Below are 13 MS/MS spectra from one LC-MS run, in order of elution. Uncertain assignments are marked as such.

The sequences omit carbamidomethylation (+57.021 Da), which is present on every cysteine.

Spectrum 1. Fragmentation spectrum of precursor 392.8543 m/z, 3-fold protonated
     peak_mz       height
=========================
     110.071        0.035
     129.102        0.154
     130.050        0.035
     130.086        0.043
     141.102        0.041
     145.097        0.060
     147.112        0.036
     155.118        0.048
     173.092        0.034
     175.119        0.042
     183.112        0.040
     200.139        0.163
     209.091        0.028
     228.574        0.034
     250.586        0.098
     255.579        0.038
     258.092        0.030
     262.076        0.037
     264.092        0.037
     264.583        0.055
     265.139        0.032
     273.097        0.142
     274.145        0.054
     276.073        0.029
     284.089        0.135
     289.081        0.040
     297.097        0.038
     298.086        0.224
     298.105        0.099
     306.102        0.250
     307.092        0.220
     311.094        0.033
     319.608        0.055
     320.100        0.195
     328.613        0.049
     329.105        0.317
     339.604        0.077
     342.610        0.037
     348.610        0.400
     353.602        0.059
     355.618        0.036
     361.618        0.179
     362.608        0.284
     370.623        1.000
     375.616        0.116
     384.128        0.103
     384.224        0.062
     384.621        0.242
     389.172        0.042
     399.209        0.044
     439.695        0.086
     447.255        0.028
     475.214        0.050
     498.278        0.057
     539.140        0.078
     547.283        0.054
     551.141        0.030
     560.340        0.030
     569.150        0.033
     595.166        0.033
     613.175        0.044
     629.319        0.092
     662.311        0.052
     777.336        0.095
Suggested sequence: NIATDDERDK (high)
Identified fragments:
ion	m/z
y1	147.112
y4	547.283
y4^2	274.145
y5	662.311
y6	777.336
y6^2	389.172
y7^2	439.695
y8^2	475.214
y1-H2O	129.102
y1-NH3	130.086
y4-H2O^2	265.139
a2	200.139

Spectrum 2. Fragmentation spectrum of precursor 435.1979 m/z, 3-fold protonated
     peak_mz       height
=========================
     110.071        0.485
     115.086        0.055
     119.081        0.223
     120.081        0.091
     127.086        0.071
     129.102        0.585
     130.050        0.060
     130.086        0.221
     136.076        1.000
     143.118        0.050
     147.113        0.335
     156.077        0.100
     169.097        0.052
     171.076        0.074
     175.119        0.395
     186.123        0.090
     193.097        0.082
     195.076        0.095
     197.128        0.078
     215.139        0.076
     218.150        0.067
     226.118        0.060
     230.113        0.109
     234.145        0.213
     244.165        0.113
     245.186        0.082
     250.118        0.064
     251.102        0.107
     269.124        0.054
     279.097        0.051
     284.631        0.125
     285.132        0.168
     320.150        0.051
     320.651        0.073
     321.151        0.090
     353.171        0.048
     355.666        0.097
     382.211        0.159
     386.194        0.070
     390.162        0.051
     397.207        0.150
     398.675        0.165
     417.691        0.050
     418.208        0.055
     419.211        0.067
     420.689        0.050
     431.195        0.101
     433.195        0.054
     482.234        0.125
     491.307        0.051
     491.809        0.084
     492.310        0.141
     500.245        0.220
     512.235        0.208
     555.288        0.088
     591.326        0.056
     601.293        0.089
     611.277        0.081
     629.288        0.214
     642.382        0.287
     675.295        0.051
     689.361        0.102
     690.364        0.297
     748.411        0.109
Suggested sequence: ERVDEYDYSK (very high)
Identified fragments:
ion	m/z
y1	147.113
y2	234.145
y3	397.207
y4	512.235
y5	675.295
b4	500.245
b5	629.288
y1-H2O	129.102
y1-NH3	130.086
b2-NH3	269.124
b4-H2O	482.234
b5-H2O	611.277
a5	601.293
Imm-Y	136.076

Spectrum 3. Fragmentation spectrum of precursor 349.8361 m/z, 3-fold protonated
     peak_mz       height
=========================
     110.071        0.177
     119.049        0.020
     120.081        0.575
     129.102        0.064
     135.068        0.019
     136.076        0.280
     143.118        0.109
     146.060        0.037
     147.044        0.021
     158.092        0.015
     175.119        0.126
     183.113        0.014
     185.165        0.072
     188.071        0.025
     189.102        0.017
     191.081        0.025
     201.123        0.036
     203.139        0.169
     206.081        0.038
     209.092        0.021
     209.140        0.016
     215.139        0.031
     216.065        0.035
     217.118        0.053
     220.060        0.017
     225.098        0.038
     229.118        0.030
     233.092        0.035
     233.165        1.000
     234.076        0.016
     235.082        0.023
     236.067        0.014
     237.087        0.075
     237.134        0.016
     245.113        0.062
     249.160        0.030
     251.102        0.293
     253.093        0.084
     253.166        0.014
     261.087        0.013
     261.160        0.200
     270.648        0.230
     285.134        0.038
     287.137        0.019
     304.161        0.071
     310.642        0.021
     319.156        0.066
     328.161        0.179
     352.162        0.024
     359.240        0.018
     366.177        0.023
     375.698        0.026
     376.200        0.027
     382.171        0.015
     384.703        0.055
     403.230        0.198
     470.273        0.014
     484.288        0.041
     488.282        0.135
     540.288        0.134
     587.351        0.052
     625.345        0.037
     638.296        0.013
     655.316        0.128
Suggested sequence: DYIDHVER with an M+1 precursor (very high)
Identified fragments:
ion	m/z
y1	175.119
y2	304.161
y3	403.230
y4	540.288
y4^2	270.648
y5	655.316
y5^2	328.161
y6^2	384.703
y1-NH3	158.092
y2-NH3	287.137
y5-H2O^2	319.156
y6-H2O^2	375.698
b2-H2O	261.087
a2	251.102
int. DHV	352.162
int. IDH	366.177
Imm-H	110.071
Imm-Y	136.076
y6-H2O^2 13C	376.200

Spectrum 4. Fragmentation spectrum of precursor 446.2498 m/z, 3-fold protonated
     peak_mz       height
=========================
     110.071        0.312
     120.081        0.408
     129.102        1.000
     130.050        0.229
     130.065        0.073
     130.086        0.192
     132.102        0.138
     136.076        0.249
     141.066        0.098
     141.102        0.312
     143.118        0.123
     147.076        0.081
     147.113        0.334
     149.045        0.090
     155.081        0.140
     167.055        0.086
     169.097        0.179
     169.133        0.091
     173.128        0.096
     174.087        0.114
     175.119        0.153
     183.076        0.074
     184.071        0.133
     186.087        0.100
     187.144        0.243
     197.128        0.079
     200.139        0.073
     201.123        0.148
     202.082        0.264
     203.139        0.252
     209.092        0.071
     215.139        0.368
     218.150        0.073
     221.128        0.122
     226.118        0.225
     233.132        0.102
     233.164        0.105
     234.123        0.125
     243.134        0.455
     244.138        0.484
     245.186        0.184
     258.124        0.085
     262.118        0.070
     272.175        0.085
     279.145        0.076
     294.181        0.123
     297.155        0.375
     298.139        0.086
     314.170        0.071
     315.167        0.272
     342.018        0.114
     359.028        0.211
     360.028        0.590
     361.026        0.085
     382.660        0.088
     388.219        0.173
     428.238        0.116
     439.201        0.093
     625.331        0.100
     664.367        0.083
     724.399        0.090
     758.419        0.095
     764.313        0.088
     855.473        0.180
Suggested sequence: ANKPAPN[Deamidated]HVIFK (moderate)
Identified fragments:
ion	m/z
y1	147.113
y2	294.181
y6	758.419
y7	855.473
y7^2	428.238
b2	186.087
y1-H2O	129.102
y1-NH3	130.086
b3-NH3	297.155
Imm-H	110.071
Imm-F	120.081

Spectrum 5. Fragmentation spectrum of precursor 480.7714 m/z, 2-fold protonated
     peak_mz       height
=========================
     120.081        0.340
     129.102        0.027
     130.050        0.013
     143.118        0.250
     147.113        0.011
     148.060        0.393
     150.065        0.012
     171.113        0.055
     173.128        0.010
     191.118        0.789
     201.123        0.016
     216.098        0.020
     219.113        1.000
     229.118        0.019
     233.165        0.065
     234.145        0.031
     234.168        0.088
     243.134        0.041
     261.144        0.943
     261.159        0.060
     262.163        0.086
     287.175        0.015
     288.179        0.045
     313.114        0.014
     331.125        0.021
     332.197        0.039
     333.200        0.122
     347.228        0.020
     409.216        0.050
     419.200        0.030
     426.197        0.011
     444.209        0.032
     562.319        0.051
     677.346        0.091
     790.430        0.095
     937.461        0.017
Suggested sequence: GIIDSQISK (high)
Identified fragments:
ion	m/z
y1	147.113
y2	234.145
y3	347.228
y5	562.319
y6	677.346
y7	790.430
b2	171.113
y1-H2O	129.102
a2	143.118

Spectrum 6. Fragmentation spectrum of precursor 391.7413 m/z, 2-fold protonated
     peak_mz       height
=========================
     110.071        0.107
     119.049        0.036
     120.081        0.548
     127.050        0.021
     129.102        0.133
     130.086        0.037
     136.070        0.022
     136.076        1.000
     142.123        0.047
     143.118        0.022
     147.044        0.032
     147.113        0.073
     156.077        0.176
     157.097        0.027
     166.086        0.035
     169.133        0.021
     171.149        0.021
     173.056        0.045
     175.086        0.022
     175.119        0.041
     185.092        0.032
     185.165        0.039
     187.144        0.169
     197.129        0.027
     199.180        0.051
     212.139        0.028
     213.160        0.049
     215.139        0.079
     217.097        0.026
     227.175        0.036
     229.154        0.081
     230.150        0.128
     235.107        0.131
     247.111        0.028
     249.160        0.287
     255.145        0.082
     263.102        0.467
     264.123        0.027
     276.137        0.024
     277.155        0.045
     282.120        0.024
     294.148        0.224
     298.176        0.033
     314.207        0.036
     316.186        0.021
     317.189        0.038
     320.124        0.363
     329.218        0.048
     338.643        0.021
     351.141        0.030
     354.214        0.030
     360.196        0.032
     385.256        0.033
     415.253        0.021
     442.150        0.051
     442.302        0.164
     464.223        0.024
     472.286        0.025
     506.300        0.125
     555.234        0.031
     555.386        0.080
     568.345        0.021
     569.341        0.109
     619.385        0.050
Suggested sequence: ITTIVVH (moderate)
Identified fragments:
ion	m/z
y1	156.077
y2	255.145
y3	354.214
y5	568.345
b2	215.139
b3	316.186
b2-H2O	197.129
b3-H2O	298.176
a2	187.144
Imm-H	110.071

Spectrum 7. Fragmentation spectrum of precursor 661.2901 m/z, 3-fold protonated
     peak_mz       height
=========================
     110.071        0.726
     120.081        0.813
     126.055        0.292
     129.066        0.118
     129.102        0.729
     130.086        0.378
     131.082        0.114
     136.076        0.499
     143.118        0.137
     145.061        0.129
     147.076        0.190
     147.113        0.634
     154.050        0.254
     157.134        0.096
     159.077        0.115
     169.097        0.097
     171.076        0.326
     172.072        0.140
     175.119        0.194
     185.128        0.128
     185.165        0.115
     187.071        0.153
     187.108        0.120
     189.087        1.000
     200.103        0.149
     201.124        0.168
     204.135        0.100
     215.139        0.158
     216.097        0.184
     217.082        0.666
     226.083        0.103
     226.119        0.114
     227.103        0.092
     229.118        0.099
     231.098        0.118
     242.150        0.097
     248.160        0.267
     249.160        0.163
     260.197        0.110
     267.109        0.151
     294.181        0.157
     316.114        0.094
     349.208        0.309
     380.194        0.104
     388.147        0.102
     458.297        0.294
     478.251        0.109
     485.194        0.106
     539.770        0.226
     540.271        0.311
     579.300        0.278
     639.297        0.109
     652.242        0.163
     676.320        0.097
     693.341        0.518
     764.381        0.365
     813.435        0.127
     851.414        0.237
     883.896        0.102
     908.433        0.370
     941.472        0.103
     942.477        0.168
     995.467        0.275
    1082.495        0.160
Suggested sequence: SENGLEFTSSGSANTETTK + a sodium ion in place of a proton (+21.982 Da) (site open) (high)
Identified fragments:
ion	m/z
y1	147.113
y2	248.160
y3	349.208
y4	478.251
y5	579.300
y6	693.341
y7	764.381
y8	851.414
y9	908.433
y10	995.467
y11	1082.495
b2	217.082
b4	388.147
y1-H2O	129.102
y1-NH3	130.086
y6-NH3	676.320
a2	189.087
int. SA-CO	131.082
int. SG	145.061
int. SA	159.077
int. NG	172.072
int. NT	216.097
int. TE	231.098
Imm-F	120.081

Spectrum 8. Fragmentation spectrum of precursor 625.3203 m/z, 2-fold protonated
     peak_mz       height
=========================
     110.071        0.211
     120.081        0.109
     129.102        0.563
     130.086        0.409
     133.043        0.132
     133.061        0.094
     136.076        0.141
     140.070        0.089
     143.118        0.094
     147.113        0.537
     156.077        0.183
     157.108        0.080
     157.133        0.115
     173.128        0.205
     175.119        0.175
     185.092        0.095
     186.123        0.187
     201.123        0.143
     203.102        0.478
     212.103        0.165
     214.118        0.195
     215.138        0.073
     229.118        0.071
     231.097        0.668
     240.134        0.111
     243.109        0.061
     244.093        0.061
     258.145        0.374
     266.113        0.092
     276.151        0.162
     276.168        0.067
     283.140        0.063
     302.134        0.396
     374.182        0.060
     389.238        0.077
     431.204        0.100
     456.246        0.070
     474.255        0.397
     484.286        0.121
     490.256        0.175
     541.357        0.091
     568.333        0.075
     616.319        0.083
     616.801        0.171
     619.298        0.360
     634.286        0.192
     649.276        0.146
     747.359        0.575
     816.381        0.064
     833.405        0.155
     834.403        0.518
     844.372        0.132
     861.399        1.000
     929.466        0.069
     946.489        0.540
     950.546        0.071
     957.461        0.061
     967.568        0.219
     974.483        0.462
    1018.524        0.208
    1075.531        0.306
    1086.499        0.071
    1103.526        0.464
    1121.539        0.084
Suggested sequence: RWFEQNLEK (very high)
Identified fragments:
ion	m/z
y1	147.113
y3	389.238
b3	490.256
b4	619.298
b5	747.359
b5^2	374.182
b6	861.399
b6^2	431.204
b7	974.483
b8	1103.526
y1-H2O	129.102
y1-NH3	130.086
y2-H2O	258.145
b6-NH3	844.372
b7-NH3	957.461
b8-NH3	1086.499
a6	833.405
a7	946.489
a8	1075.531
prec-H2O^2	616.319
prec-NH3^2	616.801
int. QN	243.109
Imm-F	120.081

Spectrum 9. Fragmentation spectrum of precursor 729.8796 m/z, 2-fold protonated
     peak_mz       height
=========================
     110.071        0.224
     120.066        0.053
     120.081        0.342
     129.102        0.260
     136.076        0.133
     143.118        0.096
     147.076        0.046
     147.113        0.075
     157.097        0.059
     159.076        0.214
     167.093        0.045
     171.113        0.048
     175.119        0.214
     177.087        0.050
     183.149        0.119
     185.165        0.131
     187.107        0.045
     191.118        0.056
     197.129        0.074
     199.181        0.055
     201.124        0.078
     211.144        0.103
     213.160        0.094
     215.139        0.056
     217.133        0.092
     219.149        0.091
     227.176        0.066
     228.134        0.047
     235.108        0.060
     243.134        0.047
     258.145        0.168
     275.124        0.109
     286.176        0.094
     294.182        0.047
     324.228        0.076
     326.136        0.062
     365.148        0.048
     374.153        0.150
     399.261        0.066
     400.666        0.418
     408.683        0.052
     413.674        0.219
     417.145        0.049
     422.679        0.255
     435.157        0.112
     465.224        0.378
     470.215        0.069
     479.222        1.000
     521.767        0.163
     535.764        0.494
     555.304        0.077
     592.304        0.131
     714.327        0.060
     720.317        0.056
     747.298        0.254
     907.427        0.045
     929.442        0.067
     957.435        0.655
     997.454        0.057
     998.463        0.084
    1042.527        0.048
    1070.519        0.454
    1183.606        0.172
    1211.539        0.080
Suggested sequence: HHCPNTPIILVGT (very high)
Identified fragments:
ion	m/z
y1	120.066
y2	177.087
b2	275.124
b3	435.157
b6	747.298
b6^2	374.153
b7^2	422.679
b8	957.435
b8^2	479.222
b9	1070.519
b9^2	535.764
b10	1183.606
b10^2	592.304
y2-H2O	159.076
y3-H2O	258.145
b3-H2O	417.145
b6-H2O^2	365.148
b7-H2O^2	413.674
b8-H2O^2	470.215
a8	929.442
a9	1042.527
int. VG-CO	129.102
int. VG	157.097
int. PI-CO	183.149
int. LV-CO	185.165
int. II-CO	199.181
int. PI	211.144
int. LV	213.160
int. II	227.176
int. PII	324.228
Imm-H	110.071

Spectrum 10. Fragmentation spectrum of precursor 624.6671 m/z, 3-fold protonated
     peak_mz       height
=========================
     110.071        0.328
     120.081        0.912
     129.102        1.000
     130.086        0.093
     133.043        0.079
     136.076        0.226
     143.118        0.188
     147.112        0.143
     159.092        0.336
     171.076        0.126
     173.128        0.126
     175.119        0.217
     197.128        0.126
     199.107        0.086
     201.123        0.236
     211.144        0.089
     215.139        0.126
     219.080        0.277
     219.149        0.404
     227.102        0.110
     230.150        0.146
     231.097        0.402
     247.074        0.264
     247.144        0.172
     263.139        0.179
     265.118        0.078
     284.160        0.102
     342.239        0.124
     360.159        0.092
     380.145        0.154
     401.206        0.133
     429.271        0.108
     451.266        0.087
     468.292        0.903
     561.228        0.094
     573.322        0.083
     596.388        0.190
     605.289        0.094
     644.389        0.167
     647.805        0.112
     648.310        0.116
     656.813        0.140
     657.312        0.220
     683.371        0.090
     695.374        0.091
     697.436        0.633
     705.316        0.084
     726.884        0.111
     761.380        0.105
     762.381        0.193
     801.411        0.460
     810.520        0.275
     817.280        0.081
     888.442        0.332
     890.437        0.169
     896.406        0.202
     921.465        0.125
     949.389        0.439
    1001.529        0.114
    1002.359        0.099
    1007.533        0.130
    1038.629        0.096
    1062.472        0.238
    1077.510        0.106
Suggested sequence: KAEDNFEDIITKPPVR (very high)
Identified fragments:
ion	m/z
y1	175.119
y4	468.292
y5	596.388
y6	697.436
y7	810.520
y9	1038.629
b6	705.316
b8	949.389
b9	1062.472
y4-NH3	451.266
Imm-F	120.081

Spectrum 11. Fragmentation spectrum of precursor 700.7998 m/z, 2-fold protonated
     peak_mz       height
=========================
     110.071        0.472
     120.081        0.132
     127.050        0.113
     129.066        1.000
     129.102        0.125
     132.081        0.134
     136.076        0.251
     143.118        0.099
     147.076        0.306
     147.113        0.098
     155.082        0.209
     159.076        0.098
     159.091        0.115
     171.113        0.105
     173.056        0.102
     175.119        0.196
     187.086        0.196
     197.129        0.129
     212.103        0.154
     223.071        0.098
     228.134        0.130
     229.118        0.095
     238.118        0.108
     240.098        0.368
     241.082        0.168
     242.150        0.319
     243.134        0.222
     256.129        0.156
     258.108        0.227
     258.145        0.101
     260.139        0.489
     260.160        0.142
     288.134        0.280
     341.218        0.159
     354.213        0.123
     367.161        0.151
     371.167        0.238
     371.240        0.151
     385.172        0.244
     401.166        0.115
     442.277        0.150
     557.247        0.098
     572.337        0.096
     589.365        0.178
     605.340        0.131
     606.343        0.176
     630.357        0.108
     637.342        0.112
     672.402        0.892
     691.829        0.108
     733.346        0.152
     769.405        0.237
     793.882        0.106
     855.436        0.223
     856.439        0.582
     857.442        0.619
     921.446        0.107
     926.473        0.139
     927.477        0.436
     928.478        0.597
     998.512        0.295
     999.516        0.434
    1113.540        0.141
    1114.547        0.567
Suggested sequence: TWYEYTWHSQ (low)
Identified fragments:
ion	m/z
y1	147.076
y3	371.167
y4	557.247
b2	288.134
y1-H2O	129.066
a2	260.139
Imm-H	110.071
Imm-Y	136.076
Imm-W	159.091

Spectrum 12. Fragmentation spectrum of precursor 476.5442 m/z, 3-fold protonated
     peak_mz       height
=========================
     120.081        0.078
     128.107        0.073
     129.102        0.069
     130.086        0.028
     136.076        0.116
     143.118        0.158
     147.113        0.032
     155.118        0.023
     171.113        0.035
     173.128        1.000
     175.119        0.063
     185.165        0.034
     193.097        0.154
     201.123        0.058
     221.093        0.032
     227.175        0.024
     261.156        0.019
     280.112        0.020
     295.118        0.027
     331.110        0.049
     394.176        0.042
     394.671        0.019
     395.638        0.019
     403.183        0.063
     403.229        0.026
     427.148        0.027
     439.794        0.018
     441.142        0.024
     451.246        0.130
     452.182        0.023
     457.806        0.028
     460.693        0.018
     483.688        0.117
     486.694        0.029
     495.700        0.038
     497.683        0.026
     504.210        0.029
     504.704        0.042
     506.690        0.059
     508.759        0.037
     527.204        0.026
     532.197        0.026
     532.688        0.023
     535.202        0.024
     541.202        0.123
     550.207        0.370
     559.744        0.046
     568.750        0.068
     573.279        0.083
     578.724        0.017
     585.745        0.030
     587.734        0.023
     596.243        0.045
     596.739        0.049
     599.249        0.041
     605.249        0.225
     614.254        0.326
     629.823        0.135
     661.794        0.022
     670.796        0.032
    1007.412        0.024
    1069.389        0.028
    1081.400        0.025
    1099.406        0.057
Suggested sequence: SIGYSDLFCLSK + a calcium ion in place of two protons (+37.947 Da) (site open) (high)
Identified fragments:
ion	m/z
y1	147.113
y7^2	460.693
y8	1007.412
y8^2	504.210
y9^2	585.745
y10^2	614.254
y11^2	670.796
b2	201.123
b9	1081.400
y1-H2O	129.102
y1-NH3	130.086
y7-NH3^2	452.182
y8-NH3^2	495.700
y10-H2O^2	605.249
y11-H2O^2	661.794
a2	173.128
int. IG-CO	143.118
int. IG	171.113
int. GY-CO	193.097
int. GY	221.093
Imm-F	120.081
Imm-Y	136.076

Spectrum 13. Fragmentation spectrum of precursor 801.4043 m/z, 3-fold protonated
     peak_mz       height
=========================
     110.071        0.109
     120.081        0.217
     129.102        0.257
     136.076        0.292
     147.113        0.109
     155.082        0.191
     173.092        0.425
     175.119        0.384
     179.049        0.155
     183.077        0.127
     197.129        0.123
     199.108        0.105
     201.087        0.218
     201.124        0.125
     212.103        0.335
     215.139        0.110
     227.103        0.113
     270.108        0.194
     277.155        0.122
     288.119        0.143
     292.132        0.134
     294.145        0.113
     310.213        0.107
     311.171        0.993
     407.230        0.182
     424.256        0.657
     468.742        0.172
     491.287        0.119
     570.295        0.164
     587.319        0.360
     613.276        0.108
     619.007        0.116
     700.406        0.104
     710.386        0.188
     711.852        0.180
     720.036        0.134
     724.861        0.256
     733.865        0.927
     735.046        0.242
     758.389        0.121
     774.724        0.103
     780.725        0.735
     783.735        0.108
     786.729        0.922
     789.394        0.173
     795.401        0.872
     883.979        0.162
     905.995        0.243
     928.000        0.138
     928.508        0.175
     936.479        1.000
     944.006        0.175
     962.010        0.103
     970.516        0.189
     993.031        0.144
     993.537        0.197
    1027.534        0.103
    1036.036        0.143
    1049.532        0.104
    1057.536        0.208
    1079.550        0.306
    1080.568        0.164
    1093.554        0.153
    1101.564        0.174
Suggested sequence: EASMEGIVTIVGLKPETTYAVR with a calcium ion in place of two protons (+37.947 Da) (unlocalised) (low)
Identified fragments:
ion	m/z
y1	175.119
y6	710.386
y8	936.479
y8^2	468.742
y20^2	1101.564
y21^3	758.389
b2	201.087
b3	288.119
b14^2	733.865
y19-NH3^2	1049.532
b2-H2O	183.077
b3-H2O	270.108
b14-H2O^2	724.861
a2	173.092
prec-H2O^3	795.401
Imm-Y	136.076

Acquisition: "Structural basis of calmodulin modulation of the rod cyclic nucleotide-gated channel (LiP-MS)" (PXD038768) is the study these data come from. The sample originates from Bos taurus. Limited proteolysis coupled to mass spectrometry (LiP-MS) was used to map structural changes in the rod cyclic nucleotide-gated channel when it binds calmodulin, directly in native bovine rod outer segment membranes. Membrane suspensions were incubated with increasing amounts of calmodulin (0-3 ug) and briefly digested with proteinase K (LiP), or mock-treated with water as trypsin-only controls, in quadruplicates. Rod outer segments in LiP buffer, calmodulin titration, 5 min proteinase K or water, boiled, deoxycholate, TCEP/iodoacetamide, trypsin/Lys-C, C18 cleanup; Easy-nLC 1200 C18 120 min gradient, Orbitrap Exploris 480, 41-window DIA; pooled DDA for library. Sample details: material: rod outer segment membranes. The protease used was trypsin. Instrument and fragmentation method: Orbitrap Exploris 480, HCD.